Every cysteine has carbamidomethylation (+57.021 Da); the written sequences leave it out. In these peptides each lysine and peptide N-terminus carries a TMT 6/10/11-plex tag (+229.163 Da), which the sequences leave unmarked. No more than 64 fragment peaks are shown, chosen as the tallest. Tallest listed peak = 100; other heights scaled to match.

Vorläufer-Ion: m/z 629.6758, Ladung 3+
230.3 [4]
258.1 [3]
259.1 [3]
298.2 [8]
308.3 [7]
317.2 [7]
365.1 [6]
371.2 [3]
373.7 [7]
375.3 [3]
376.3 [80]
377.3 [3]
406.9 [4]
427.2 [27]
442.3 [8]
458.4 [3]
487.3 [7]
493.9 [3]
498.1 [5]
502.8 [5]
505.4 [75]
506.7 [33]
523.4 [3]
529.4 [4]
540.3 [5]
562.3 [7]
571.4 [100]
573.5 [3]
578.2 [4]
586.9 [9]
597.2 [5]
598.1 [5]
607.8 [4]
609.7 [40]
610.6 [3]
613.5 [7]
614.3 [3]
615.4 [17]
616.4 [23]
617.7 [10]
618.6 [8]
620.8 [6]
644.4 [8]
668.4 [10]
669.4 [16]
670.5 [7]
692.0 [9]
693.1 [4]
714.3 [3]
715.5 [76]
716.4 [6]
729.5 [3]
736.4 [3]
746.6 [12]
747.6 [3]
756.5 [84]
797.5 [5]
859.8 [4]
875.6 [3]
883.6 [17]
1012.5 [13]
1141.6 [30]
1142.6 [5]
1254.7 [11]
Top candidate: DLADAPAEELQEK
Conf.: confident
Other candidates: nothing close
PTMs: only the fixed ones
Chemical formula: C76[13C]8H137N17[15N]2O29
Matched intensity: 72%
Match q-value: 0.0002
From protein: Protein cramped-like (CRAMP1, Q96RY5)
Species: Homo sapiens
Measured neutral mass: 1886.006 Da
Residues whose order the peaks leave open: D1-L2
Fragment ions:
* 376.3 = y1
* 505.4 = y2
* 746.6 = y4
* 875.6 = y5
* 502.8 = y6++
* 586.9 = y8++
* 458.4 = b2
* 529.4 = b3
* 644.4 = b4
* 406.9 = b6++
* 883.6 = b7
* 442.3 = b7++
* 1012.5 = b8
* 506.7 = b8++
* 1141.6 = b9
* 571.4 = b9++
* 1254.7 = b10
* 692.0 = b11++
* 756.5 = b12++
* 487.3 = y2-H2O
* 615.4 = y3-H2O
* 729.5 = y4-NH3
* 562.3 = b9-H2O++
* 616.4 = y3-NH3 or a4
* 715.5 = y11++ or b5
* 377.3 = y1 isotope
* 1142.6 = b9 isotope

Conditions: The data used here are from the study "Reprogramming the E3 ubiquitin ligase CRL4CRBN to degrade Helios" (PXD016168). The material is from Homo sapiens. Conditions of this sample: run type: fraction series; strain: Jurkat; material: cells; health: T-cell acute lymphoblastic leukemia cell line; time: 4 hours; tmt channels: vehicle (DMSO) x3, ALV1 1 µM, ALV2 1 µM; fraction: 23. Enzymatic digestion was performed using trypsin. Acquisition: CID on Orbitrap Fusion Lumos. Expect fragment mass errors of up to 0.5 m/z.